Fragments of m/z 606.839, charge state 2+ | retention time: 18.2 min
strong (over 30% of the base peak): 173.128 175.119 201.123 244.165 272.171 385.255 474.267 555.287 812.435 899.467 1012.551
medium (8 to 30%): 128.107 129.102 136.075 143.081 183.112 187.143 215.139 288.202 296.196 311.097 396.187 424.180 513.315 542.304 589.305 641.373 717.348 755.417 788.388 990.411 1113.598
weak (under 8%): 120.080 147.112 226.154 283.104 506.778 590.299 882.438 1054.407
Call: VTLSGNQQPIR
Match probability: 99%
PTMs: none; Theoretical neutral mass: 1211.6622 Da; Share of listed intensity explained: 55%; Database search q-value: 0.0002; Measured neutral mass: 1211.663 Da
Labelled peaks: 173.128: a2; 175.119: y1; 183.112: b2-18; 187.143: int. TL-28; 201.123: b2; 215.139: int. TL; 288.202: y2; 296.196: b3-18; 385.255: y3; 506.778: y9^2; 513.315: y4; 641.373: y5; 755.417: y6; 812.435: y7; 882.438: y8-17; 899.467: y8; 1012.551: y9; 1113.598: y10

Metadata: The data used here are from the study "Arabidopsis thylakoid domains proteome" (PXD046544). The sample originates from Arabidopsis thaliana. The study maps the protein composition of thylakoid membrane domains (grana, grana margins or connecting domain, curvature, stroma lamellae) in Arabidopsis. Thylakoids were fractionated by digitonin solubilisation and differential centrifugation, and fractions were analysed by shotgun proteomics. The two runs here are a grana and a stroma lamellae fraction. Conditions of this sample: strain: Col-0; genotype: wild type; material: thylakoid stroma lamellae fraction. The peptides result from digestion with trypsin. Peptides were fragmented with HCD and the spectra were recorded on Q Exactive.